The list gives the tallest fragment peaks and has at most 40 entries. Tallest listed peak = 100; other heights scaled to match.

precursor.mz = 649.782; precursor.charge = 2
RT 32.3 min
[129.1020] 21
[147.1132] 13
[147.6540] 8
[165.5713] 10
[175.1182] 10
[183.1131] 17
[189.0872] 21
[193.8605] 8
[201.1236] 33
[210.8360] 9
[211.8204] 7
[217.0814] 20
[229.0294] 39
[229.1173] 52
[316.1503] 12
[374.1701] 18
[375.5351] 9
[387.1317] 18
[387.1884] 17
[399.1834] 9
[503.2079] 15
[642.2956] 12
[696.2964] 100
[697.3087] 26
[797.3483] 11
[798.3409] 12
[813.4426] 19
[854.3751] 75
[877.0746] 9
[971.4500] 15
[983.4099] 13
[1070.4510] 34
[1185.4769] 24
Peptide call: LDSEGTPC[+57.0215]EYK
Chance of being right: 0.99
Mods: carbamidomethylation on C8
Calculated monoisotopic mass: 1297.5496 Da
Organism: Homo sapiens
Observed mass: 1297.549 Da
Order not fixed by the main ion series: P7-Y10
Annotated peaks:
147.1132  y1
696.2964  y5
797.3483  y6
399.1834  y6²⁺
854.3751  y7
983.4099  y8
1070.4510  y9
1185.4769  y10
229.1173  b2
316.1503  b3
129.1020  y1-H2O
201.1236  a2
189.0872  internal SE-CO
217.0814  internal SE
387.1317  internal PC[+57.0215]E

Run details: The biological material was derived from Homo sapiens. The protease here was trypsin. MS/MS on Orbitrap Eclipse, fragmentation by HCD.